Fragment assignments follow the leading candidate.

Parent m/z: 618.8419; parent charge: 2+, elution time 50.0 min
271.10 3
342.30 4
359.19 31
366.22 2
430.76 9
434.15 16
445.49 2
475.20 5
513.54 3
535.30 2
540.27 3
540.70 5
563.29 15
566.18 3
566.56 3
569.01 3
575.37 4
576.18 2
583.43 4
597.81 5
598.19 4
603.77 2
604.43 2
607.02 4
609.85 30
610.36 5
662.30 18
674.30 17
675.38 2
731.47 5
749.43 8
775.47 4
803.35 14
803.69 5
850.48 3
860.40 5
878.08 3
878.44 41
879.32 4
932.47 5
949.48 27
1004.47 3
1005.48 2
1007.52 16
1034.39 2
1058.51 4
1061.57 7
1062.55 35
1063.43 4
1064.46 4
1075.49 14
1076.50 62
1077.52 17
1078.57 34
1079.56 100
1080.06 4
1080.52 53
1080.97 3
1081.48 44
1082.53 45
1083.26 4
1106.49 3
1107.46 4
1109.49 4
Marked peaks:
m/z 359.19: y3 +ALR
m/z 575.37: y5 +SE
m/z 674.30: y6 +V
m/z 803.35: y7 +E
m/z 434.15: b1 +[+304.2071]-E
m/z 563.29: b2 +E
m/z 662.30: b3 +V
m/z 749.43: b4 +S
m/z 878.44: b5 +E
m/z 949.48: b6 +A
m/z 1062.55: b7 +L
m/z 271.10: y2-NH3
m/z 860.40: b5-H2O
m/z 535.30: a2
m/z 609.85: parent-H2O²⁺
m/z 576.18: y5+i
m/z 675.38: y6+i
m/z 879.32: b5+i
m/z 1063.43: b7+i
Candidate: [+304.2071]-EEVSEALR
Confidence: fairly high
Modifications: a TMTpro tag on the N-terminus
Formula: C46[13C]7H90N12[15N]2O19
Calculated mass: 1235.6682 Da
Precursor error: +0.8 ppm
Share of listed intensity explained: 35%
Backbone bonds with an ion: 7 of 7
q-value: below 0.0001
Order taken from the database: none

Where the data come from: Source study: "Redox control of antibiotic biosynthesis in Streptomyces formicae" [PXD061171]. Species sampled: Streptomyces formicae. Sample details: material: whole-cell biomass; medium: SFM agar; time: 5 days growth. Proteins were proteolysed with trypsin. Mass spectrometer: Orbitrap Eclipse. Fragmentation method: CID. Fragments were measured at unit resolution, so match them within 0.5 m/z.